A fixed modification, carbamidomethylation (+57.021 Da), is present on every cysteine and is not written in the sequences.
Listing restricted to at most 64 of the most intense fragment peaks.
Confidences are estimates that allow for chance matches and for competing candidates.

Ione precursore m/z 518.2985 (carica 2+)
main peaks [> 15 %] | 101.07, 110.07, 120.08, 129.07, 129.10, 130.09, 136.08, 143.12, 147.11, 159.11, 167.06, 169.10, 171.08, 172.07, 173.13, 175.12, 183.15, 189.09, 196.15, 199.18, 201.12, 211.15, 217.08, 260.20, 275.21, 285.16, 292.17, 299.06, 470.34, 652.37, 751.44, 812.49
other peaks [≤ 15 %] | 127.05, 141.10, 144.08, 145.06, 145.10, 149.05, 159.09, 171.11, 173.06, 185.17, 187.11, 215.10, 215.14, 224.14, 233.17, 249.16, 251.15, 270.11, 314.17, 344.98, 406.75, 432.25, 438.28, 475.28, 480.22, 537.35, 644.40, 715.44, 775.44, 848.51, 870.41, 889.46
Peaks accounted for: 147.11 y1, 275.21 y2, 438.28 y3, 537.35 y4, 652.37 y5, 751.44 y6, 172.07 b2, 285.16 b3, 129.10 y1-H2O, 130.09 y1-NH3, 144.08 a2, 314.17 internal VDV, 136.08 Y immonium
ID: NGLVDVYKK (0.99)
Molecular formula: C47H78N12O14
Theoretical neutral mass: 1034.5760 Da
Precursor error: +6.2 ppm
Matched intensity: 34%
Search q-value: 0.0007
Protein match: ADP/ATP translocase (PET9, Q5A516)
Observed mass: 1034.582 Da
Peptide ends: one end was not made by the enzyme
Order not shown by the fragments: N1-G2

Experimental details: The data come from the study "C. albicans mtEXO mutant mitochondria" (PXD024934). The biological material was derived from Candida albicans. The sample: material: isolated mitochondria; extract: FASP trypsin digest. Cleavage enzyme: trypsin. Which instrument and fragmentation? LTQ Orbitrap Elite and HCD.